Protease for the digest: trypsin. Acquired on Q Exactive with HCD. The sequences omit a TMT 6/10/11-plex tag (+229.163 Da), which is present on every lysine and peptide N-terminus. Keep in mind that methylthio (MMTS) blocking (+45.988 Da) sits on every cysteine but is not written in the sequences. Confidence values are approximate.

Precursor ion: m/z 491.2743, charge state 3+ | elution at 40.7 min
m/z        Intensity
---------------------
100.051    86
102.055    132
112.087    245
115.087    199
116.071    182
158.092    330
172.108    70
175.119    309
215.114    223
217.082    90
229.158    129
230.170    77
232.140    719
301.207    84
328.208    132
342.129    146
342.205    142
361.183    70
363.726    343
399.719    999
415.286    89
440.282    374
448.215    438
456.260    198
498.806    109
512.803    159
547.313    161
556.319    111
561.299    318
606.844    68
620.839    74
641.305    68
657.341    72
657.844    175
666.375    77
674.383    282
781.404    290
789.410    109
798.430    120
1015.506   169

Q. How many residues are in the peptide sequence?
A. The peptide has 11 residues.

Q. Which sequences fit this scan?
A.
1. ARPEDIISEGR	0.99

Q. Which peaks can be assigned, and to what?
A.
102.055	E immonium
112.087	R-17 immonium
158.092	y1-17
175.119	y1
215.114	y2-17
217.082	internal SE
229.158	b2^2
230.170	cleaved tag
232.140	y2
301.207	b1
342.129	internal PED
342.205	b4^2
361.183	y3
399.719	b5^2
440.282	b2-17
448.215	y4
456.260	b6^2
512.803	b7^2
547.313	b8-18^2
556.319	b8^2
561.299	y5
620.839	b9^2
666.375	b4-17
674.383	y6
781.404	b5-17
789.410	y7
798.430	b5
1015.506	y9

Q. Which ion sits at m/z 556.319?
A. m/z 556.319 is assigned as b8^2, that is, the first 8 residues (ARPEDIIS), charge 2+.

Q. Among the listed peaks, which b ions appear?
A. b1, b2, b4, b5, b6, b7, b8 and b9.

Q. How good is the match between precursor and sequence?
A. Compared with the calculated m/z (491.2737), the error amounts to +1.2 ppm.

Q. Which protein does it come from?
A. Sulfurtransferase (G1TED0), residues 518 to 528 (not unique: other genes encoding it, 1).